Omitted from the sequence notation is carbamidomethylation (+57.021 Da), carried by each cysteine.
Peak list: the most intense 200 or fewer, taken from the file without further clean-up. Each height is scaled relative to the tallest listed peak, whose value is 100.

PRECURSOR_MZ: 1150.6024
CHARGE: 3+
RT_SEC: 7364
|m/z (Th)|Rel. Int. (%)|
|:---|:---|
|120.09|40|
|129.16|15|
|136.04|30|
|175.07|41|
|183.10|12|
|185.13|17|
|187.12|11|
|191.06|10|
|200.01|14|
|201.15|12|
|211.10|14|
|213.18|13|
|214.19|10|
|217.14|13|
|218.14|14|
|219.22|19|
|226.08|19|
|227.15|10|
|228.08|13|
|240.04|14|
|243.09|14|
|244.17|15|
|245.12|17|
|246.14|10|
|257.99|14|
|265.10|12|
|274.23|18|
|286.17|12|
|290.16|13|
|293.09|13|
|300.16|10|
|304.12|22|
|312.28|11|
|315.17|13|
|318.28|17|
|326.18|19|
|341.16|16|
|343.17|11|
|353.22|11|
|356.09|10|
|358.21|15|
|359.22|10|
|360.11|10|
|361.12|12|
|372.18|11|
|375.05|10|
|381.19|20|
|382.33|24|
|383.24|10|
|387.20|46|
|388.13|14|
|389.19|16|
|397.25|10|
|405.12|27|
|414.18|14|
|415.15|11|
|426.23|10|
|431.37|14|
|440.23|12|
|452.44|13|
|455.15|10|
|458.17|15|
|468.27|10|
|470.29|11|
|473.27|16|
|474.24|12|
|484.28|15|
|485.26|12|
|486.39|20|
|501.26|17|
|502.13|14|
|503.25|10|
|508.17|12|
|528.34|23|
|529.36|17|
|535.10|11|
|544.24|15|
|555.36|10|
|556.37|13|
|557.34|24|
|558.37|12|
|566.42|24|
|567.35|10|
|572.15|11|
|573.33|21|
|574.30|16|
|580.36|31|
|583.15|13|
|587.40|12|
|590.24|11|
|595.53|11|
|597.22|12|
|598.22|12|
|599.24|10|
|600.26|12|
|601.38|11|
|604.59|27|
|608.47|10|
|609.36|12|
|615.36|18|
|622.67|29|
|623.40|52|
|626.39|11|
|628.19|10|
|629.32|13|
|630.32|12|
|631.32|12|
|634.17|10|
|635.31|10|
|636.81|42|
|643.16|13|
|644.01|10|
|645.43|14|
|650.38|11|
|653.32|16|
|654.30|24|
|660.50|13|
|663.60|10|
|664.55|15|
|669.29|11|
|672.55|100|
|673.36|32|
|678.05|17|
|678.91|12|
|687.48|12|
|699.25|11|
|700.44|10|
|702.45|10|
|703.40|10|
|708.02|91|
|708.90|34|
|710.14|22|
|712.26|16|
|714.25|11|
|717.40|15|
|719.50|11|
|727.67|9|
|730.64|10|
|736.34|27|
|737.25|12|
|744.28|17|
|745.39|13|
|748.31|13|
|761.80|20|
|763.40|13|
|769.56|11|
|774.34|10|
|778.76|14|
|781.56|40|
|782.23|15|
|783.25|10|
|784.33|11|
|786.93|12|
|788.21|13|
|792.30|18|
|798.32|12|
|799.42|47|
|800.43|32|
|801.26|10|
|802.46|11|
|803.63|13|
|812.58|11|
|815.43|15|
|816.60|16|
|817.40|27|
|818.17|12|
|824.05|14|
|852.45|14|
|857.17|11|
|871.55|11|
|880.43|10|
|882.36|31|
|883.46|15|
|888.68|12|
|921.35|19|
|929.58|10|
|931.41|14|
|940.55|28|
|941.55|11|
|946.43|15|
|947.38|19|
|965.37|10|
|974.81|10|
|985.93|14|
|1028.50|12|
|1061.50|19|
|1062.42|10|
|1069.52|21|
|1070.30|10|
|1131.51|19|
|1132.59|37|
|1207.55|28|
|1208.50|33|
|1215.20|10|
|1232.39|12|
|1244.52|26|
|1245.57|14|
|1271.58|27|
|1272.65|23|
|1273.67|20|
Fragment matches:
mz,ion
175.07,y1
274.23,y2
387.20,y3
486.39,y4
573.33,y5
702.45,y6
799.42,y7
946.43,y8
1061.50,y9
1271.58,y11
245.12,b2
358.21,b3
528.34,b5
615.36,b6
1131.51,b12
672.55,b14^2
708.02,b15^2
120.09,Imm-F
388.13,y3 iso1
1062.42,y9 iso1
1272.65,y11 iso1
Suggested sequence: FPIGISFPAGSGLVAFAAATGVM[+15.9949]PLDM[+15.9949]PESVLVR
P(correct): 0.90
Other candidates: none in contention
Molecular formula: C158H249N37O45S2
Precursor error: +2.3 ppm
Share of listed intensity explained: 19%
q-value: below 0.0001
Observed mass: 3448.785 Da
Order not shown by the fragments: F1-P2, G4-I5, F7-G12, L13-V14, F16-M23, P24-L25

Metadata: The sample was prepared from Salmonella phage SPN3US. The sample: material: cells; medium: M9CA medium with glucose. Peptides were produced with trypsin as the protease. Acquisition was done on Orbitrap Fusion Lumos. MS2 resolution: low (0.5 m/z tolerance).